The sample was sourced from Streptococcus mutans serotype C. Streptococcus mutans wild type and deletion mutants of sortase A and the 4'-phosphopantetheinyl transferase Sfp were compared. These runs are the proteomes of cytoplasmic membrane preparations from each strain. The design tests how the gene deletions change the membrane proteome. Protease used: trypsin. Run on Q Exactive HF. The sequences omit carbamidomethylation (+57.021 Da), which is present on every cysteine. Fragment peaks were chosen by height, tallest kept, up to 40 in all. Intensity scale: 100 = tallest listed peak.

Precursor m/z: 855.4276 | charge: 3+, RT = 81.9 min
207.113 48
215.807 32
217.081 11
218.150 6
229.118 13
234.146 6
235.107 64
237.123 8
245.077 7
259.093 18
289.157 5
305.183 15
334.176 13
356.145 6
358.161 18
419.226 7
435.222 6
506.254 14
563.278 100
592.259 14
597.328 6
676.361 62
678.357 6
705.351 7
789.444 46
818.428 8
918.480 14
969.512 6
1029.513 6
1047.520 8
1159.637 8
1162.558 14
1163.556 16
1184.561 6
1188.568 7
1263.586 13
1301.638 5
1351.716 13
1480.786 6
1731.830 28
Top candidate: YAVEEIKPEELTDEELLGSNSAK 99%
Modified residues: none | Molecular formula: C111H178N26O43 | Share of listed intensity explained: 83% | Order not shown by the fragments: Y1-A2, P8-E10, A22-K23
Peak annotations: 207.113 -> a2, 217.081 -> int TD, 218.150 -> y2, 229.118 -> int VE, 235.107 -> b2, 245.077 -> int DE, 259.093 -> int EE, 305.183 -> y3, 334.176 -> b3, 356.145 -> int PEE, 358.161 -> int VEE, 419.226 -> y4, 506.254 -> y5, 563.278 -> y6, 592.259 -> b5, 676.361 -> y7, 705.351 -> b6, 789.444 -> y8, 918.480 -> y9, 1029.513 -> y10-18, 1047.520 -> y10, 1162.558 -> y11, 1163.556 -> y11 iso1, 1188.568 -> b10, 1263.586 -> y12, 1301.638 -> b11, 1731.830 -> y16